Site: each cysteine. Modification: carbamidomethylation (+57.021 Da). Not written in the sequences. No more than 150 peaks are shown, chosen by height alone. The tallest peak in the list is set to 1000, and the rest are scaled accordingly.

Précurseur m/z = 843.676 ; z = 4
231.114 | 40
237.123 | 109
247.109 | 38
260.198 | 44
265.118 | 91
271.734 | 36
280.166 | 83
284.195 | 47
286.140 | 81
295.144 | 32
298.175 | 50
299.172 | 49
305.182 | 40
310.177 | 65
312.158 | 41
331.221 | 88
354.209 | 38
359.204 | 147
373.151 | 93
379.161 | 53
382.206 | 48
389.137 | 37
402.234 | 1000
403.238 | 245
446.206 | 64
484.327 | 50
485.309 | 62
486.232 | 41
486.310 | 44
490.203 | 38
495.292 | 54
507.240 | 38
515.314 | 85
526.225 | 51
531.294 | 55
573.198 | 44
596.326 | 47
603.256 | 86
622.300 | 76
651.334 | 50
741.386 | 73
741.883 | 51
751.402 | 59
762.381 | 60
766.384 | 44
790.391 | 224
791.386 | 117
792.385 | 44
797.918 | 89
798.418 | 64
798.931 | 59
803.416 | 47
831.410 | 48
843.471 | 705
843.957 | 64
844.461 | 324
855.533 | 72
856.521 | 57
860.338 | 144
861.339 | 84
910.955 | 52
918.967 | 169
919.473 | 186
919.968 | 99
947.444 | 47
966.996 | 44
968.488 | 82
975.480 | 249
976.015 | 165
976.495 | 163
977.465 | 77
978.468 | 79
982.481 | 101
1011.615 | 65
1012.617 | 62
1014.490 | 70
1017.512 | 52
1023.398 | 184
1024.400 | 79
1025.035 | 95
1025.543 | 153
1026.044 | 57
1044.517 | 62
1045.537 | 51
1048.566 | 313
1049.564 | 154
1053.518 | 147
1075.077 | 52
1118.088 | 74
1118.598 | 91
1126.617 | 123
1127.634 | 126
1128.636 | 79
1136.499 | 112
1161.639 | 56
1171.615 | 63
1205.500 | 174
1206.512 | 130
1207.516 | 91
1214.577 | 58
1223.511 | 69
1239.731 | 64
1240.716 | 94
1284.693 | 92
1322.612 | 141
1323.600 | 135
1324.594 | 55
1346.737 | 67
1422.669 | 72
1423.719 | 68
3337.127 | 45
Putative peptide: RMPCAEDYLSVVLNQLCVLHEK[Trimethyl]TPVSDR
Posterior probability: 0.30
Also possible: something else (prob. 0.70)
Measured neutral mass: 3370.675 Da
Peak annotations: 976.015 -> y16++ | 1025.543 -> y17++ | 1075.077 -> y18++ | 373.151 -> b6++ | 860.338 -> b7 | 1023.398 -> b8 | 1136.499 -> b9 | 1223.511 -> b10 | 1322.612 -> b11 | 910.955 -> y15-NH3++ | 1205.500 -> b10-H2O | 603.256 -> b10-H2O++ | 861.339 -> b7 isotope | 1024.400 -> b8 isotope | 1026.044 -> y17++ isotope | 1206.512 -> b10-H2O isotope | 1207.516 -> b10-H2O 2nd isotope

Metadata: Source species: Homo sapiens. Sample conditions: material: wound fluid; clinical group: fingertip amputation wound; treatment: silicone finger cap. Enzymatic digestion was performed using trypsin. The peptides were measured on Q Exactive HF.